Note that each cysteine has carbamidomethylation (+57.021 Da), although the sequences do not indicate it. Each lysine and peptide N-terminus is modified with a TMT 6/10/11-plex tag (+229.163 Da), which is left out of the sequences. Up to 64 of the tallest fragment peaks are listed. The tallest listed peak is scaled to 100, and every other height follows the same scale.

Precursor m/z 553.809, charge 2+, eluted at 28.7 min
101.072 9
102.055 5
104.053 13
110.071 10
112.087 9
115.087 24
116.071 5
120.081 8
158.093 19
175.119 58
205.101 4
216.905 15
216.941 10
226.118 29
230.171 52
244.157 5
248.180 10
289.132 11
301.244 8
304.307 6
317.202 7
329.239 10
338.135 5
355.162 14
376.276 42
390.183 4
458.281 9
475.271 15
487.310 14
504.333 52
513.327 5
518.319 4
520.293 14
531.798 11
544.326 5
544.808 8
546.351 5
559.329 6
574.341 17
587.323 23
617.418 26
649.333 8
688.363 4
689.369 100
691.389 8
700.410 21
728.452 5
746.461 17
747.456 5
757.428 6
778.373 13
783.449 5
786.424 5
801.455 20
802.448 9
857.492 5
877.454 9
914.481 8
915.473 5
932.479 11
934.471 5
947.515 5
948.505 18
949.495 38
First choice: VEEITMR
Confidence: 99%
Competing matches: none close
Modified residues: only the fixed ones | Elemental formula: C44[13C]4H84N11[15N]O15S | Monoisotopic mass: 1105.6004 Da | Matched intensity: 35% | Bonds covered: 6 of 6 | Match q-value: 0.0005 | Source protein: RAD21 homolog (S. pombe) (Rad21, A0A8I6ANZ0) | Residues: 140-146 | Neutral mass: 1105.603 Da | Order taken from the database: none
Labelled peaks: {"102.055": "Imm-E", "104.053": "Imm-M", "112.087": "Imm-R-NH3", "158.093": "y1-NH3", "175.119": "y1", "230.171": "tag ion", "289.132": "y2-NH3", "301.244": "a1", "329.239": "b1", "390.183": "y3-NH3", "458.281": "b2", "520.293": "y4", "544.808": "parent-H2O^2", "559.329": "a3", "587.323": "b3", "649.333": "y5", "700.410": "b4", "778.373": "y6", "783.449": "b5-H2O", "801.455": "b5", "914.481": "b6-H2O"}

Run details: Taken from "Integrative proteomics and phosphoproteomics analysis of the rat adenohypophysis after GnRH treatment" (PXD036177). Organism(s): Rattus norvegicus. Recorded for this sample: material: adenohypophysis; multiplexed conditions: negative control and GnRH (gonadorelin) treated. Protein cleavage by trypsin. Fragment spectra were generated by HCD and measured on Q Exactive HF.